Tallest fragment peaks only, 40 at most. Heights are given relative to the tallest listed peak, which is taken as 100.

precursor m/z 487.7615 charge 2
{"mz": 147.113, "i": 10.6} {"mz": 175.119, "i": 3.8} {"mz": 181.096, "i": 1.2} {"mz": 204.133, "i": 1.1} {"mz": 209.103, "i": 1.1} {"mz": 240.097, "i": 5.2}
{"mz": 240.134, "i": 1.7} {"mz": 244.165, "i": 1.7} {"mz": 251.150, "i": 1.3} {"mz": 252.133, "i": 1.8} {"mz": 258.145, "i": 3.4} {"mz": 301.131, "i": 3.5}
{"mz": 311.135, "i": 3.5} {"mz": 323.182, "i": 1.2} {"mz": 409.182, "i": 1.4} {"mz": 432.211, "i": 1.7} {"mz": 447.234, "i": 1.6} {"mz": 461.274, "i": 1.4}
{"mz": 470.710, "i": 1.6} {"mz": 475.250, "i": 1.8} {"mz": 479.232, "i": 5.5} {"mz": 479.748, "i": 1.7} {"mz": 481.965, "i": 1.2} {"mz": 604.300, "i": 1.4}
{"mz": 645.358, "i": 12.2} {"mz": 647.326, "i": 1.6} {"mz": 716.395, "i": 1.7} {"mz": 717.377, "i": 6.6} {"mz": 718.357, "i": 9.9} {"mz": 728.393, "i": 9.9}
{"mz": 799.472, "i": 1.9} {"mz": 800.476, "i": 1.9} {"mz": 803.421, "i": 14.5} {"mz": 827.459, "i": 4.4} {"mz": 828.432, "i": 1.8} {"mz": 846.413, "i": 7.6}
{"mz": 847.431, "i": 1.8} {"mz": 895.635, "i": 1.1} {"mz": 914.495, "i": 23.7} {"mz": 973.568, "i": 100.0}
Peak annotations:
| m/z | ion |
|---|---|
| 147.11 | y1 +K |
| 475.25 | y4 +AQE |
| 717.38 | y6 +LE |
| 846.41 | y7 +E |
| 258.15 | b2 +KE |
| 240.13 | b2-H2O |
What it could be:
- KELEAQEK 0.90
Formula: C41H71N11O16 | Monoisotopic mass: 973.5080 Da | Mass error: +0.4 ppm | Intensity explained: 12% | Source protein: Pescadillo homolog (PES1, O00541) | Residues: 315-322

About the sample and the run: The sample was sourced from Homo sapiens. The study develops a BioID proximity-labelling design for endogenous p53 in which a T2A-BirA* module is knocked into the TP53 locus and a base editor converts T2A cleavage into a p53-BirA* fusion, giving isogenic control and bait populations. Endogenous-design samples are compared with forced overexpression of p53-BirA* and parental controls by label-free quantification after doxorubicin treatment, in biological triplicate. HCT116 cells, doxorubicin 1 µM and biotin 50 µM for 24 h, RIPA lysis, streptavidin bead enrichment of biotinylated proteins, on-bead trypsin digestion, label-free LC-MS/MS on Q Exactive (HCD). The protease here was trypsin. Instrument | Q Exactive. Note that fragments of known charge are reported as if singly charged.